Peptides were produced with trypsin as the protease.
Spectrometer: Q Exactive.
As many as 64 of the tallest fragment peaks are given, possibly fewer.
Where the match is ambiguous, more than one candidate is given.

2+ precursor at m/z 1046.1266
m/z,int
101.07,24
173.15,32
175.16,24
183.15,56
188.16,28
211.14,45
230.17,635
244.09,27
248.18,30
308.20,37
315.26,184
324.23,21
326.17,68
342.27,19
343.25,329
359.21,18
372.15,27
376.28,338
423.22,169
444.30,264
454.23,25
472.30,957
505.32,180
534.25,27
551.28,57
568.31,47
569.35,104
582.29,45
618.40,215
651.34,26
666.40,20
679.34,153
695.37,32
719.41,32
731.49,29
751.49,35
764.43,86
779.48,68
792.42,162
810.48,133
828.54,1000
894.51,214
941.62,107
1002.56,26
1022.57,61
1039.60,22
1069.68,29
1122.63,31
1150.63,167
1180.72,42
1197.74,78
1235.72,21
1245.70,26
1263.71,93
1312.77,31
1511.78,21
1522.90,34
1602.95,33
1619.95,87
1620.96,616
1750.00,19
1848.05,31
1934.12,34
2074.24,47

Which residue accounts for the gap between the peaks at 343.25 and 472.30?
The residue mass of glutamate (E) is 129.04, which matches the gap of 129.05.

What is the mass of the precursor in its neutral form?
It is 2090.239 Da, since (m/z − 1.00728) × 2 gives that value.

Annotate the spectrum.
ion	m/z
y1	376.28
y2	505.32
y3	618.40
y4	731.49
y5	828.54
y6	941.62
y7	1069.68
y8	1197.74
y9	1312.77
y11	1522.90
y12	1619.95
y12++	810.48
b1	343.25
b2	472.30
b3	569.35
b4	666.40
b5	779.48
b6	894.51
b7	1022.57
b8	1150.63
b9	1263.71
y8-NH3	1180.72
b9-H2O	1245.70
a1	315.26
a2	444.30
a5	751.49
a8	1122.63
a9	1235.72
internal PL-CO	183.15
internal PL	211.14
internal DQ	244.09
internal PPL	308.20
internal IPI	324.23
internal PLD	326.17
internal DQQ	372.15
internal PPLD	423.22
internal PLDQ	454.23
internal PPLDQ	551.28
internal PLDQQ	582.29
internal PPLDQQ	679.34
internal PLDQQI	695.37
imm Q	101.07
cleaved tag	230.17

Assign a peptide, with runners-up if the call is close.
[TMT6plex]-LEPPLDQQIPILEK[TMT6plex] - very strong

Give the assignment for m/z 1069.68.
The peak at m/z 1069.68 belongs to y7, i.e. the last 7 residues (QIPILEK), charge 1+.

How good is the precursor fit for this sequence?
Referenced to the computed m/z of 1046.1269, the error is -0.3 ppm.

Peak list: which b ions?
b1, b2, b3, b4, b5, b6, b7, b8 and b9.

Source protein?
Sensor protein VraS (vraS, Q7A2Q0), residues 178 to 191.